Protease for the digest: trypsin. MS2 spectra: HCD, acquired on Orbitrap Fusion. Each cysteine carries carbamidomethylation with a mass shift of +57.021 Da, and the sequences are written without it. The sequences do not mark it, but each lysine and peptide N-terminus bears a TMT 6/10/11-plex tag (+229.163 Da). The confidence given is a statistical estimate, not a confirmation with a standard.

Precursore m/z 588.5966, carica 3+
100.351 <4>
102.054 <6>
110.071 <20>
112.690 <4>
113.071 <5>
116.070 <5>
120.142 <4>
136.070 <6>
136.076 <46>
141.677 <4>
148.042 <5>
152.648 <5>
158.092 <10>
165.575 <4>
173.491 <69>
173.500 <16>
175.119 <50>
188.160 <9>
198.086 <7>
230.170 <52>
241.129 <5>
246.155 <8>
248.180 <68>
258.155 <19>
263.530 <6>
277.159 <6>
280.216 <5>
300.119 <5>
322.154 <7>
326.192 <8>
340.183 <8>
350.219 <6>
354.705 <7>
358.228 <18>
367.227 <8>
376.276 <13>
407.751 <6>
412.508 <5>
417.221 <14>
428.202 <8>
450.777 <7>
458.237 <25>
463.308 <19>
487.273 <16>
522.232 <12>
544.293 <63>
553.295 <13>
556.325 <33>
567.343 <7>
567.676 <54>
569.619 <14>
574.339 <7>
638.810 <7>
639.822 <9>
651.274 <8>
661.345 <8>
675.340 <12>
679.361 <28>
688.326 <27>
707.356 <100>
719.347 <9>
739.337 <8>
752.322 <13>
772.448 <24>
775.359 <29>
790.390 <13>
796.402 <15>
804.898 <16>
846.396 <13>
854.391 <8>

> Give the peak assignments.
175.119  y1
322.154  y2
522.232  y4
651.274  y5
752.322  y6
358.228  b1
487.273  b2
544.293  b3
707.356  b4
854.391  b5
158.092  y1-17
258.155  y2-64
458.237  y4-64
688.326  y6-64
775.359  y7-64
846.396  y8-64
790.390  b5-64
679.361  a4
102.054  immonium E
136.076  immonium Y
230.170  tag ion

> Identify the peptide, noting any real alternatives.
QEGYM(+15.99)ASTEAEM(+15.99)R (99%)

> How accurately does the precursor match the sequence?
Calculation gives m/z 588.5974, hence an error of -1.4 ppm.

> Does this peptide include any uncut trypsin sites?
Missed cleavages: none.

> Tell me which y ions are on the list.
y1, y2, y4, y5 and y6.